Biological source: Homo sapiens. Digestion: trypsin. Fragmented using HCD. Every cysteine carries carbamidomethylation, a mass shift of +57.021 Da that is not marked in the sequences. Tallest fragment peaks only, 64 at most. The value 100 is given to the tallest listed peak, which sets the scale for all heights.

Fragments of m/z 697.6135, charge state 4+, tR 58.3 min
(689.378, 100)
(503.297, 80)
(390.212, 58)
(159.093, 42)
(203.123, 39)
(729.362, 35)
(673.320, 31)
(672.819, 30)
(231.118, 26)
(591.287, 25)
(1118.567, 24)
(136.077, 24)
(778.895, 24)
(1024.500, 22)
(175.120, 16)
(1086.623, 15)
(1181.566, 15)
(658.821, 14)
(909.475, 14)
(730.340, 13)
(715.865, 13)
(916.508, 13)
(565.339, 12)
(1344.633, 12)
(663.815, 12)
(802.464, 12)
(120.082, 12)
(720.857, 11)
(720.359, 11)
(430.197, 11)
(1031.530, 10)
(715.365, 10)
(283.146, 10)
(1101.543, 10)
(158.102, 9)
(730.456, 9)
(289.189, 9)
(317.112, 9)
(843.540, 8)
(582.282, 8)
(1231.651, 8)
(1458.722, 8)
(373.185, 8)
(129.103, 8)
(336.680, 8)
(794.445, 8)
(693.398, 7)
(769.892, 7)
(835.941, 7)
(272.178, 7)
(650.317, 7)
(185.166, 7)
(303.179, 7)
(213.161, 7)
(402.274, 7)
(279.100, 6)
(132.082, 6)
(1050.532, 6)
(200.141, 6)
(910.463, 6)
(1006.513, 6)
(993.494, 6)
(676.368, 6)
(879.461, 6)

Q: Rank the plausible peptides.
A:
* EKDRFFSGVDYIVISDNLWISQR (prob. 99%)

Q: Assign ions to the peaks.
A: 689.378 y5 | 503.297 y4 | 390.212 y3 | 159.093 immonium W | 729.362 b12²⁺ | 673.320 b11²⁺ 13C | 672.819 b11²⁺ | 591.287 b10²⁺ | 1118.567 y9 | 136.077 immonium Y | 778.895 b13²⁺ | 175.120 y1 | 1181.566 b10 | 916.508 y7 | 1344.633 b11 | 663.815 b11-H2O²⁺ | 802.464 y6 | 120.082 immonium F | 720.857 b12-H2O²⁺ 13C | 720.359 b12-H2O²⁺ | 430.197 internal-ISDN | 1031.530 y8 | 1101.543 y9-NH3 | 317.112 internal-SDN | 582.282 b10-H2O²⁺ | 1231.651 y10 | 373.185 y3-NH3 | 336.680 y5-NH3²⁺ | 769.892 b13-H2O²⁺ | 185.166 internal-IV-CO | 303.179 y2 | 213.161 internal-IV | 279.100 internal-DY | 993.494 b17²⁺

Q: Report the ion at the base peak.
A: m/z 689.378 is labelled y5, which refers to the last 5 residues (WISQR), charge 1+.

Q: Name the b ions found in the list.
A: b10, b11, b12, b13 and b17.

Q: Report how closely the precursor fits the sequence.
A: Computed m/z 697.6080, giving +7.9 ppm error.